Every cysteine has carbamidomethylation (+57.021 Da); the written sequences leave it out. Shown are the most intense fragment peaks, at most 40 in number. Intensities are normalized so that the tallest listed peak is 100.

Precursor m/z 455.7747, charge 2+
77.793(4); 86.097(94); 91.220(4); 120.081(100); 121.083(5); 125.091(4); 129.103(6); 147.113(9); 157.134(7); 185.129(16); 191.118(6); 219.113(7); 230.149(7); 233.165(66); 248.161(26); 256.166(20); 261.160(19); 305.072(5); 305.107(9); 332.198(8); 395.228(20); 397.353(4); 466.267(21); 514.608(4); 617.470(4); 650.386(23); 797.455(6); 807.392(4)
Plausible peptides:
1. LFAIAFTK, very high
Modified residues: none
Elemental formula: C46H71N9O10
Mass error: +2.7 ppm
Matched intensity: 92%
Bond coverage: 7 of 7
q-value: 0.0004
Residues the ladder does not order: none
Ion assignments: F immonium at 120.081, L/I immonium at 86.097, a2 at 233.165, y2 at 248.161, y6 at 650.386, y4 at 466.267, y3 at 395.228, internal-AIA at 256.166, b2 at 261.160, internal-AI at 185.129, y1 at 147.113, b3 at 332.198, y2-18 at 230.149, internal-AI-28 at 157.134, internal-FA at 219.113, internal-FA-28 at 191.118, y7 at 797.455, y1-18 at 129.103, F immonium M+1 at 121.083

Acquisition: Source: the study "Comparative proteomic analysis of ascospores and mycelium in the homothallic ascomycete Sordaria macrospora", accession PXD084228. Organism of origin: Sordaria macrospora. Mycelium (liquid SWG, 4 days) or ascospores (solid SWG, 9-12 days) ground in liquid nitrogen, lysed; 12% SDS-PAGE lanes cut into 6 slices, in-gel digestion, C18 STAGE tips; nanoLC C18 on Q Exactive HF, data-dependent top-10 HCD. Sample details: genotype: wild type; medium: SWG medium. Protease for the digest: trypsin. Data were collected with HCD fragmentation on Q Exactive HF.